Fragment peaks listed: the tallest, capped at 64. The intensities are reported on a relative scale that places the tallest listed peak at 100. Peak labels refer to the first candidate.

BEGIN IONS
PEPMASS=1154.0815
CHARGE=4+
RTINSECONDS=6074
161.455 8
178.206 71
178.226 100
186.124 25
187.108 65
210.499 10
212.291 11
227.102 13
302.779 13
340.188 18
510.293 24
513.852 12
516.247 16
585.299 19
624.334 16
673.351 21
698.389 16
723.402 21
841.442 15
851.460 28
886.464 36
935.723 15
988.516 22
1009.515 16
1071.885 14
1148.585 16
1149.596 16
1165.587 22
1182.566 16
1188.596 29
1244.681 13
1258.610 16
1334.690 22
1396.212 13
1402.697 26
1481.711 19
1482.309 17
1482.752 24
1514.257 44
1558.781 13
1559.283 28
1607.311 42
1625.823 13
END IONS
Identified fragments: 187.108 y2 +PA; 851.460 y8; 1334.690 y12; 1481.711 y13 +M(+15.99); 624.334 b6; 723.402 b7 +V; 886.464 b8 +Y; 186.124 a2; 1149.596 precursor-H2O⁴⁺; 340.188 int. PEI; 510.293 int. PEIAV; 585.299 int. PPQYV; 673.351 int. PEIAVY; 698.389 int. PPQYVL
Sequence: NVPEIAVYPAFEAPPQYVLPTYEMAVK(+114.04)M(+15.99)PEKEPPPPYLPA, uncertain or NVPEIAVYPAFEAPPQYVLPTYEM(+15.99)AVK(+114.04)MPEKEPPPPYLPA, outside chance
These differ only in where the modification sits.
Precursor neutral mass: 4612.297 Da

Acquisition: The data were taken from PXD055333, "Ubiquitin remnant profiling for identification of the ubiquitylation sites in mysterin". This one is from Homo sapiens. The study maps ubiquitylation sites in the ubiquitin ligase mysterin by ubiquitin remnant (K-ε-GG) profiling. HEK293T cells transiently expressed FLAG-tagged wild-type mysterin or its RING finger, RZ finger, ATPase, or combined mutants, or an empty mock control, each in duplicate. Sample conditions: strain: HEK293T; material: cells; genotype: mysterin RZ finger mutant (H4509A) overexpression; extract: K-ε-GG ubiquitin remnant peptide enrichment. Proteins were cut into peptides with trypsin. The fragmentation method was HCD, and the measurements were made on Orbitrap Fusion Lumos.